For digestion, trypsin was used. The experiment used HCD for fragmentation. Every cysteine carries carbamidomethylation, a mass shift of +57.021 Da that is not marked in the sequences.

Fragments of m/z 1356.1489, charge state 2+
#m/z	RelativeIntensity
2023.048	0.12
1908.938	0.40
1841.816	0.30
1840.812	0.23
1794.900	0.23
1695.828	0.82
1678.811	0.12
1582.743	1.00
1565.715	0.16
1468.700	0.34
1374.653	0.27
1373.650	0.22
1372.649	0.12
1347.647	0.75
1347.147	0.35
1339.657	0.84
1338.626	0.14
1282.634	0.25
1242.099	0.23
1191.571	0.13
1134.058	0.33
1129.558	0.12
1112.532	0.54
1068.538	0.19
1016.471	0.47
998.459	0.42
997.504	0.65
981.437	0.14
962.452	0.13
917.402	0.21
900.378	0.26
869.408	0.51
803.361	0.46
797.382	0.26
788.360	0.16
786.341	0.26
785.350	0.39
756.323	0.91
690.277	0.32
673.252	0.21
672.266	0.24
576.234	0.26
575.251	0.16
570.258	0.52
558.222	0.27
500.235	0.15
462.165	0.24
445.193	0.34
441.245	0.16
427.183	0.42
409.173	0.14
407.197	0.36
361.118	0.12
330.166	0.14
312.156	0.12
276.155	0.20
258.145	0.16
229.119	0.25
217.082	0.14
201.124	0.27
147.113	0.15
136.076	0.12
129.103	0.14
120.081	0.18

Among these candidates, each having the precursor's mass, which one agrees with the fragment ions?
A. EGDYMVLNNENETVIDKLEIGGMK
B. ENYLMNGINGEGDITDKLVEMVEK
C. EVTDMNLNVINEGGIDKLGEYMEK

Which one? C, EVTDMNLNVINEGGIDKLGEYMEK. Totals of matched b and y ions: 1 for A, 2 for B and 29 for C.

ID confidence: very high
Ion assignments:
- 129.10: y1-H2O+
- 136.08: Y immonium
- 147.11: y1+
- 201.12: a2+
- 217.08: int(TD)
- 229.12: b2+
- 258.15: y2-H2O+
- 276.16: y2+
- 312.16: b3-H2O+
- 330.17: b3+
- 361.12: int(DMN)
- 407.20: y3+
- 427.18: b4-H2O+
- 441.25: int(NLNV)
- 445.19: b4+
- 462.17: int(TDMN)
- 558.22: b5-H2O+
- 570.26: y4+
- 576.23: b5+
- 672.27: b6-H2O+
- 673.25: b6-NH3+
- 690.28: b6+
- 756.32: y6+
- 785.35: b7-H2O+
- 786.34: b7-NH3+
- 803.36: b7+
- 869.41: y7+
- 900.38: b8-NH3+
- 917.40: b8+
- 997.50: y8+
- 998.46: b9-H2O+
- 1016.47: b9+
- 1068.54: y19++
- 1112.53: y9+
- 1129.56: b10+
- 1134.06: y20++
- 1191.57: y21++
- 1242.10: y22++
- 1282.63: y11+
- 1339.66: y12+
- 1347.15: precursor-H2O++
- 1347.65: precursor-NH3++
- 1372.65: b12+
- 1468.70: y13+
- 1565.72: y14-NH3+
- 1582.74: y14+
- 1678.81: y15-NH3+
- 1695.83: y15+
- 1794.90: y16+
- 1908.94: y17+